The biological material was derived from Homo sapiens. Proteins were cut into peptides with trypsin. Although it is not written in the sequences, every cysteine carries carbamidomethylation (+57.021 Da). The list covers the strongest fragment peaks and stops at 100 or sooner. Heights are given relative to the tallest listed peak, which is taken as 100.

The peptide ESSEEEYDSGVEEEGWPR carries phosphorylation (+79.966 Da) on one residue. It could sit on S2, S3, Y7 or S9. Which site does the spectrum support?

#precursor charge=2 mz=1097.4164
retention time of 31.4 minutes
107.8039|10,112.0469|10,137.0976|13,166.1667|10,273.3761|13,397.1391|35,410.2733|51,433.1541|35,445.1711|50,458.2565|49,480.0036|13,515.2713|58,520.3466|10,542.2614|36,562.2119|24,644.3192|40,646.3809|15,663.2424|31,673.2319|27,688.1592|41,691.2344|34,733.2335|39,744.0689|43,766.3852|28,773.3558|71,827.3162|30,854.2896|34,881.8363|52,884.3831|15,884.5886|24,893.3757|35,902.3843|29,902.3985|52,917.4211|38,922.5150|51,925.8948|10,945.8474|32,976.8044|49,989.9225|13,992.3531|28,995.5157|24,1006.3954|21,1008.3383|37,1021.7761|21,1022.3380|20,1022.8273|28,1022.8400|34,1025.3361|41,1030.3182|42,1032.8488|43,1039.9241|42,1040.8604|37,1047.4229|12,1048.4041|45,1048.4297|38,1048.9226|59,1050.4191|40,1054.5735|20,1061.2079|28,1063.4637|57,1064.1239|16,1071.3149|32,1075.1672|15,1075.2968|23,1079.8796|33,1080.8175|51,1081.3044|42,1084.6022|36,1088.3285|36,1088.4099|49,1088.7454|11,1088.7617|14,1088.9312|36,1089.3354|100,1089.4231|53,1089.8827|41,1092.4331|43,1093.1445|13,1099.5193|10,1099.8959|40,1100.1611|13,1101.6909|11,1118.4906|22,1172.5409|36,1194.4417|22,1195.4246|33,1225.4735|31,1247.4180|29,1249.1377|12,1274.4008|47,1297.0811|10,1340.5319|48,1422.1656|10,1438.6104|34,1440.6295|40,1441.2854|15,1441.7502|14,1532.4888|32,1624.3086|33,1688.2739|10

The residue carrying it is S9: ESSEEEYDS[Phospho]GVEEEGWPR. ion(s): b7 at 854.2896, y10 at 1225.4735 and y11 at 1340.5319 | fits: S9 | does not fit: Y7. The modification must be on S9, not on S3, to fit b4 at 433.1541, b7 at 854.2896 and y11 at 1340.5319. Putting the modification on S9 matches b4 at 433.1541, b7 at 854.2896 and y11 at 1340.5319; putting it on S2 does not.

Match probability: 98%
What each peak is:
458.26  y3
515.27  y4
644.32  y5
773.36  y6
902.40  y7
1225.47  y10
1340.53  y11
945.85  y15²⁺
433.15  b4
691.23  b6
854.29  b7
884.38  y7-H2O
673.23  b6-H2O
1194.44  b11-H3PO4
1274.40  b11-H2O
1532.49  b13-H2O
663.24  a6
1048.43  precursor-H3PO4²⁺
1088.41  precursor-H2O²⁺
1048.92  precursor-H3PO4²⁺+i